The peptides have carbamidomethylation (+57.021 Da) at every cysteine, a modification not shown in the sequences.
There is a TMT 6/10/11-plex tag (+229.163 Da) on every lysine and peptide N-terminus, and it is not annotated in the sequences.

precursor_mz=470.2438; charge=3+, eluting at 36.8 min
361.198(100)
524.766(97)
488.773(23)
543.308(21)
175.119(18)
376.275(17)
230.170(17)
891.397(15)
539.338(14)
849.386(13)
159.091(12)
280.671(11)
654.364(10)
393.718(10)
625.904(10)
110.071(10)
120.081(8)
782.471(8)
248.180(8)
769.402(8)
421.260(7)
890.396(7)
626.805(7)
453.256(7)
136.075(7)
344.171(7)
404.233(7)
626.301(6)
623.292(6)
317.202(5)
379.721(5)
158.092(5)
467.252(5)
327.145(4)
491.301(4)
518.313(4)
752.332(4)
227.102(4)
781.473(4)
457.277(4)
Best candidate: SSRPEFDWR
Chance of being right: 99%
Molecular formula: C60[13C]4H94N17[15N]O18; Calculated monoisotopic mass: 1407.7098 Da; Cleavages seen: 8 of 8; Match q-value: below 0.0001; Protein: Glutaryl-CoA dehydrogenase, mitochondrial (GCDH, A0ABI8ARR6); Position in protein: 43-51; Organism: Felis catus; Stretches of unproven order: none
Fragment annotation: y1 175.119, y2 361.198, y4 623.292, y5 752.332, y6 849.386, b1 317.202, b2 404.233, b3 2+ 280.671, b5 2+ 393.718, b6 2+ 467.252, b7 2+ 524.766, y1-NH3 158.092, y2-NH3 344.171, b3-NH3 543.308, b5-NH3 769.402, internal-PE 227.102, immonium F 120.081, immonium W 159.091, tag ion 230.170

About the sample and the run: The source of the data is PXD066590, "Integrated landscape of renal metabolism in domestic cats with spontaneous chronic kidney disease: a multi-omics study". Sample: Felis catus. The enzyme used for digestion was trypsin. Data were collected on Orbitrap Fusion Lumos.